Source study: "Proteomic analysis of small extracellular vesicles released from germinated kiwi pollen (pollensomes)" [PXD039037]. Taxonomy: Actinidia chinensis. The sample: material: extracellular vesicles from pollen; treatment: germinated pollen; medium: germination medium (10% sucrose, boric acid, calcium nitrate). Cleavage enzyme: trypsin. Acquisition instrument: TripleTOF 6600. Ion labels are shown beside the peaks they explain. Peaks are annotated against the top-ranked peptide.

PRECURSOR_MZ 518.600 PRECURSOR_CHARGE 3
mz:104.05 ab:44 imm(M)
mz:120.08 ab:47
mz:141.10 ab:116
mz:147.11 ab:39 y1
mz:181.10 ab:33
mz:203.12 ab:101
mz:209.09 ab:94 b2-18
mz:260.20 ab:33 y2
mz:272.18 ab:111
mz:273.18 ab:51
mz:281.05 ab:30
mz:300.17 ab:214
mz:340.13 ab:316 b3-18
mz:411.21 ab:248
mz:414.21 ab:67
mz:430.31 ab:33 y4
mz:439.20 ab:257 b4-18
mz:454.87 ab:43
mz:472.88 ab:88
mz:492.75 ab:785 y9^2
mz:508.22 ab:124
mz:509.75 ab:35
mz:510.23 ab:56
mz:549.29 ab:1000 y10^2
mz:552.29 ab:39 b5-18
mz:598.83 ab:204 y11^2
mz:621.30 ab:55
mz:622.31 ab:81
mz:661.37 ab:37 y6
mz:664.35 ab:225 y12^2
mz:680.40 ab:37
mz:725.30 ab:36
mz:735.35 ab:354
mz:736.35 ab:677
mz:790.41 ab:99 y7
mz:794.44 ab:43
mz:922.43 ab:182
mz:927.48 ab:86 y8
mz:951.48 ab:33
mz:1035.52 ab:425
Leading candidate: EPMVIGHEC(cam)AGIIK (secure, 99%)
Elemental formula: C67H112N18O20S2
Calculated mass: 1552.7742 Da
Explained intensity: 50%
Cleavages seen: 10 of 13
From protein: Sorbitol dehydrogenase (CEY00_Acc02704, A0A2R6RQW4)
Location: 72-85
Species: Actinidia chinensis